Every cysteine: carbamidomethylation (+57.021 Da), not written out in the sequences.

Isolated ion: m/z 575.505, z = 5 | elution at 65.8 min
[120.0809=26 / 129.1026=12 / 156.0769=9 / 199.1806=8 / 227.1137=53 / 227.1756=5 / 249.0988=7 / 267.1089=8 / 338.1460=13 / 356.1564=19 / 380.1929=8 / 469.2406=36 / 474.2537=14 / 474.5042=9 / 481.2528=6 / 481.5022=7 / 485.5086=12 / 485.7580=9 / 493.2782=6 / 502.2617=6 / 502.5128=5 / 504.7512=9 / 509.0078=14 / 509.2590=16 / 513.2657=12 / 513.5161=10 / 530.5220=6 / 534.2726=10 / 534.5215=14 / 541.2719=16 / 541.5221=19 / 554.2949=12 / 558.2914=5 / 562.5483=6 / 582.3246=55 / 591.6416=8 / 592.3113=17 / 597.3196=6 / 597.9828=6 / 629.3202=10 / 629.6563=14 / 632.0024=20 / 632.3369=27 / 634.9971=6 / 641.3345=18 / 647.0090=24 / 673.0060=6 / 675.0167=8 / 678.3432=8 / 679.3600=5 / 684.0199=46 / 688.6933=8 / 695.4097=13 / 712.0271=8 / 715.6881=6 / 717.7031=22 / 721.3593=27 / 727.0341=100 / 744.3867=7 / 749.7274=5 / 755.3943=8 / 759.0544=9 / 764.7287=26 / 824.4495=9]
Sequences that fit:
- DQHQRQIQRRAKDNFQELLLEHA: fairly confident, 90%
Mods: none; Calculated mass: 2872.4805 Da; Bond coverage: 9 of 22; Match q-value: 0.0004; Organism: Trichoplusia ni; Observed mass: 2872.489 Da; Stretches of unproven order: D1-D13, H22-A23
Fragment annotation: 120.0809 Imm-F, 199.1806 internal LL-CO, 227.1137 y2, 227.1756 internal LL, 249.0988 internal EH-H2O, 267.1089 internal EH, 338.1460 y3-H2O, 356.1564 y3, 380.1929 internal LEH, 469.2406 y4, 493.2782 internal LLEH, 554.2949 b13+++, 582.3246 y5, 592.3113 b14+++, 641.3345 b15+++, 684.0199 b16+++, 695.4097 y6, 727.0341 b17+++, 755.3943 y13-H2O++, 764.7287 b18+++, 824.4495 y7

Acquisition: Sample species: Trichoplusia ni. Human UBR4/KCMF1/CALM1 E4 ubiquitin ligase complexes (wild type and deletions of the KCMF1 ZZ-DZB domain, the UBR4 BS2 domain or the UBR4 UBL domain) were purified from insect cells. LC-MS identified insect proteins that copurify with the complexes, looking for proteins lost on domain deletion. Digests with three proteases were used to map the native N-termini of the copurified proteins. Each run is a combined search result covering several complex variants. Sample details: strain: High Five cells; material: purified recombinant human UBR4/KCMF1/CALM1 complex with copurified insect proteins; extract: HisTrap affinity and size-exclusion purification. Proteolytic enzyme: Asp-N. Fragmentation by HCD; spectra measured on Orbitrap Exploris 480.